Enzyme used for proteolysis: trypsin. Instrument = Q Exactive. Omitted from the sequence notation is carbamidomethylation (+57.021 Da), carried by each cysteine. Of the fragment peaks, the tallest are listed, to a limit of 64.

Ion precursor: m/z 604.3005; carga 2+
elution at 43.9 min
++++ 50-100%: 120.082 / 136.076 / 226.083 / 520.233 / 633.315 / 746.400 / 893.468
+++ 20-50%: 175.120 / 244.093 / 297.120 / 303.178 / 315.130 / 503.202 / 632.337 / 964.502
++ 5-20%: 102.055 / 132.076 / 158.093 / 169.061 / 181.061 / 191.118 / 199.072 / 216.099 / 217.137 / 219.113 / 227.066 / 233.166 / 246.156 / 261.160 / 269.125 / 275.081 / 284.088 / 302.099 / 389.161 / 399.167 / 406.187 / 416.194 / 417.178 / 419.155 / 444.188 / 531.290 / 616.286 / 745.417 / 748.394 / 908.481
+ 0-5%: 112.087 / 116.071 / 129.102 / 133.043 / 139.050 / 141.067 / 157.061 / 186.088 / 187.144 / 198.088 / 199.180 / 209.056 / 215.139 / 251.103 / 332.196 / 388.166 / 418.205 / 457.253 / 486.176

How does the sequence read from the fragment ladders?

Precursor m/z 604.3005, charge 2+, neutral mass 1206.586 Da.

y fragments, read from the C-terminus, starting with one water and one proton (19.018):
y1 175.120: +156.102 = R
y2 246.156: +71.036 = A
y3 406.187: +160.031 = C(+57.02)
y4 520.233: +114.046 = N
y5 633.315: +113.082 = L/I
y6 746.400: +113.085 = L/I
y7 893.468: +147.068 = F
y8 964.502: +71.034 = A
The whole peptide (MH+) lies 243.09 above the last y ion, matching a gap consistent with D + Q, or E + N, or G + W

b fragments, read from the N-terminus, starting with one proton (1.007):
b2 244.093: +243.086 = a gap consistent with D + Q, or E + N, or G + W
b3 315.130: +71.037 = A

From these steps alone: [243.086 Da]AFLLNCAR. I and L are not distinguished.

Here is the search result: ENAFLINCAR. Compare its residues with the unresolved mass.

243.086 = EN (calculated 243.086)
Total: 1206.582 Da calculated, 1206.586 Da from the precursor.

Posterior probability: 0.99
Marked peaks: 175.120 is y1 +R, 246.156 is y2 +A, 406.187 is y3 +C, 520.233 is y4 +N, 633.315 is y5 +I, 746.400 is y6 +L, 893.468 is y7 +F, 964.502 is y8 +A, 244.093 is b2 +EN, 315.130 is b3 +A, 158.093 is y1-17, 389.161 is y3-17, 503.202 is y4-17, 616.286 is y5-17, 226.083 is b2-18, 227.066 is b2-17, 297.120 is b3-18, 444.188 is b4-18, 102.055 is a1, 216.099 is a2, 186.088 is internal NA, 191.118 is internal AF-28, 219.113 is internal AF, 233.166 is internal FL-28, 261.160 is internal FL, 275.081 is internal NC, 332.196 is internal AFL, 388.166 is internal INC, 112.087 is imm R-17, 120.082 is imm F, 133.043 is imm C(cam)
Another precursor seems to contribute: EGDYITLDGAR (2+), giving 302.099 is b3, 303.178 is y3, 418.205 is y4, 531.290 is y5, 632.337 is y6, 745.417 is y7, 908.481 is y8